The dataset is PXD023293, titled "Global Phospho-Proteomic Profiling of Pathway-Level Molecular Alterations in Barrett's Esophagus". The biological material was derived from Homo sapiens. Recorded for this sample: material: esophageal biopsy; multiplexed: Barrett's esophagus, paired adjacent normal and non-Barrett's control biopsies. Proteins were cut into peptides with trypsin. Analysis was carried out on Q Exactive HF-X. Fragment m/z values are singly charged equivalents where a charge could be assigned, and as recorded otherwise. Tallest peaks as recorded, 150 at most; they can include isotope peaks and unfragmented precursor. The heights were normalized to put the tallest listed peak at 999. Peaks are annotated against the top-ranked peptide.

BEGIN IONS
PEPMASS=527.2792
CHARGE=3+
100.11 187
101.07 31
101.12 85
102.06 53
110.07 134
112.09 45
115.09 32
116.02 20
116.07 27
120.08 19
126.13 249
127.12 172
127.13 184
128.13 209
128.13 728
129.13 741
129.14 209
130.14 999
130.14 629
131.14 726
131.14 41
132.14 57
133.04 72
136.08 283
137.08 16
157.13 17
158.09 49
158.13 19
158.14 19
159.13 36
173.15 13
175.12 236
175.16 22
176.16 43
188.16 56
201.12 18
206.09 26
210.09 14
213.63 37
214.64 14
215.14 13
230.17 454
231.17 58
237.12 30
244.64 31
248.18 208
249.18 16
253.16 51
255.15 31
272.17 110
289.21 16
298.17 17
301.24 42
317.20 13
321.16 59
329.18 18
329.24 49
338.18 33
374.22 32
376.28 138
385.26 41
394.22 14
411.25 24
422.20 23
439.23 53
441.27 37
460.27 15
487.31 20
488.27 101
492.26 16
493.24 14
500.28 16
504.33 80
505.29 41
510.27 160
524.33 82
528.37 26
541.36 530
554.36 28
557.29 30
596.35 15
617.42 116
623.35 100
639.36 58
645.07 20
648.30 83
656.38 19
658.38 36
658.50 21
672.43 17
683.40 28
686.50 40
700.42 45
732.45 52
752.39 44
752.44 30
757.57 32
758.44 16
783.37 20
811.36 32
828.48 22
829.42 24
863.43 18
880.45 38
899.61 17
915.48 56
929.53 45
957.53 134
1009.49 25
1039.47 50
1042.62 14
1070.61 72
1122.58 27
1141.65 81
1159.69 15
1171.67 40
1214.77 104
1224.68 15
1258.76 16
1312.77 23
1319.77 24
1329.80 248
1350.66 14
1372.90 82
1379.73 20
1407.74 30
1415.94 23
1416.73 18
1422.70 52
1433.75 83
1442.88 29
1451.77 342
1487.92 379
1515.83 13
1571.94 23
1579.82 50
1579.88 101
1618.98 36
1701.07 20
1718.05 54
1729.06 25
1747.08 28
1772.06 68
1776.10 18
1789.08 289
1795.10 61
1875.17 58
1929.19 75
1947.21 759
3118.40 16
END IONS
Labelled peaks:
175.12: y1
272.17: y2
214.64: y3²⁺
541.36: y4
656.38: y5
317.20: b1
374.22: b2
488.27: b3
648.30: b4
811.36: b5
1039.47: b7
158.09: y1-NH3
255.15: y2-NH3
411.25: y3-NH3
524.33: y4-NH3
639.36: y5-NH3
752.44: y6-NH3
289.21: a1
460.27: a3
783.37: a5
1579.82: precursor
112.09: immonium R-NH3
133.04: immonium C(cam)
136.08: immonium Y
230.17: intact tag
126.13: reporter
127.12: reporter
127.13: reporter
128.13: reporter
128.13: reporter
129.13: reporter
129.14: reporter
130.14: reporter
130.14: reporter
131.14: reporter
131.14: reporter
132.14: reporter iso1
137.08: immonium Y iso1
231.17: intact tag iso1
Matches:
1) [+229.1629]-SGNC[+57.0215]YLDIRPR (confidence 99%)
Molecular formula: C64[13C]4H111N20[15N]O20S
Error: +1.2 ppm
Cleavages seen: 10 of 10
Organism: Homo sapiens
Observed mass: 1578.816 Da